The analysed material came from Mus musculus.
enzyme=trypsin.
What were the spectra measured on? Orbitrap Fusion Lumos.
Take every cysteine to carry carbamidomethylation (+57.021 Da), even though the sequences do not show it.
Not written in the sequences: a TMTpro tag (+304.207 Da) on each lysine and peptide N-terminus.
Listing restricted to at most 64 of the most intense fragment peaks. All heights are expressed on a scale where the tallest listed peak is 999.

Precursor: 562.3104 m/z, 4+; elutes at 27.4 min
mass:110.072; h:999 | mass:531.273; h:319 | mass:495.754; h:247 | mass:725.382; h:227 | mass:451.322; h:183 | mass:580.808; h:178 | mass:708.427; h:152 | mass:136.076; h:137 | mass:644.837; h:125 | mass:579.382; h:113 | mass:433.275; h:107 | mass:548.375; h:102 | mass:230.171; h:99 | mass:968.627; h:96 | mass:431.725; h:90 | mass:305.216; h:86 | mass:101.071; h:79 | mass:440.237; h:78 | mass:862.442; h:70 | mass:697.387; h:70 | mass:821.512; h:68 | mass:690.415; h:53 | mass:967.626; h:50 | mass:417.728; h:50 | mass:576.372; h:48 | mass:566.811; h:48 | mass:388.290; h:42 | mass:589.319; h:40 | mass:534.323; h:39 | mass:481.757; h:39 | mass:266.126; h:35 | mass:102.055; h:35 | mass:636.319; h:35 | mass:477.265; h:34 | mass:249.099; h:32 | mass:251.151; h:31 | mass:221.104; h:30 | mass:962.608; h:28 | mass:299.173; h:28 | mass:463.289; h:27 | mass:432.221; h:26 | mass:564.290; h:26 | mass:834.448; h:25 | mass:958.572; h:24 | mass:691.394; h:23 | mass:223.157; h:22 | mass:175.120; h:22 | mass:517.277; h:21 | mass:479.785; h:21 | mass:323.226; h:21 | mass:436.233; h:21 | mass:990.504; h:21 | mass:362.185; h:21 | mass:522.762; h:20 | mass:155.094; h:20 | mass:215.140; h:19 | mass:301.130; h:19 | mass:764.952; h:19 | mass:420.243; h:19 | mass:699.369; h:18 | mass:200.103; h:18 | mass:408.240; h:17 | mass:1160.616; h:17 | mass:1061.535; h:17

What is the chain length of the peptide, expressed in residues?
The peptide has 13 residues.

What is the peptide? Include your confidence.
QEYHQAVQHLEQK 0.99

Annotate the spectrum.
  110.072 imm H
  531.273 b6^2
  495.754 b5^2
  725.382 b3
  451.322 y1
  580.808 b7^2
  708.427 y3
  136.076 imm Y
  644.837 b8^2
  579.382 y2
  433.275 b1
  431.725 b4^2
  305.216 tag ion
  101.071 imm Q
  862.442 b4
  697.387 a3
  821.512 y4
  690.415 y3-H2O
  534.323 a2
  266.126 int(HQ)
  102.055 imm E
  636.319 b8-NH3^2
  251.151 int(HL)
  299.173 int(QAV)
  834.448 y11-NH3^2
  958.572 y5
  691.394 y3-NH3
  223.157 int(HL-CO)
  479.785 y5^2
  436.233 int(HQAV)
  990.504 b5
  522.762 b6-NH3^2
  301.130 int(YH)
  200.103 int(QA)
  1160.616 b7
  1061.535 b6

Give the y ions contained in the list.
y1, y2, y3, y4 and y5.

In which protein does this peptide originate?
Nucleobindin-2 (Nucb2, P81117), residues 387 to 399.

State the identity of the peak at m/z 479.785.
The m/z 479.785 peak is y5^2, meaning the last 5 residues (HLEQK), charge 2+.